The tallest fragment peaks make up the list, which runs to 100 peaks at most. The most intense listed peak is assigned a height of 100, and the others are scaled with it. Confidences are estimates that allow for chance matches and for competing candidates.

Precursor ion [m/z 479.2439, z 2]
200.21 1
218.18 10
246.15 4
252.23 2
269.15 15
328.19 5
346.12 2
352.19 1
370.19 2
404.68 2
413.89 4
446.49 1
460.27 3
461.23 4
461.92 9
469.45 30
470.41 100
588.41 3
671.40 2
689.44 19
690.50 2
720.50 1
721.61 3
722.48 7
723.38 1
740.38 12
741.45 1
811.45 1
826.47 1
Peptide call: MHTIAADAK
Reliability: 0.99
Mods: none
Share of listed intensity explained: 72%
Precursor neutral mass: 956.473 Da
Peaks accounted for:
- y2, 218.18
- b2, 269.15
- b3-18, 352.19
- b3, 370.19
- y8^2+, 413.89
- prec-18^2+, 470.41
- y6, 588.41
- y7, 689.44
- y7 M+1, 690.50
- b7-18, 722.48
- b7-18 M+1, 723.38
- b7, 740.38
- b7 M+1, 741.45
- b8, 811.45

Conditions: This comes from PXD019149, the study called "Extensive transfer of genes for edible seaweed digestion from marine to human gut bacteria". The material is from Bacteroides thetaiotaomicron. Experimental condition: strain: 3731. The enzyme used for digestion was trypsin. Run on LTQ Orbitrap Classic, fragmented with CID. Fragment tolerance: 0.5 m/z.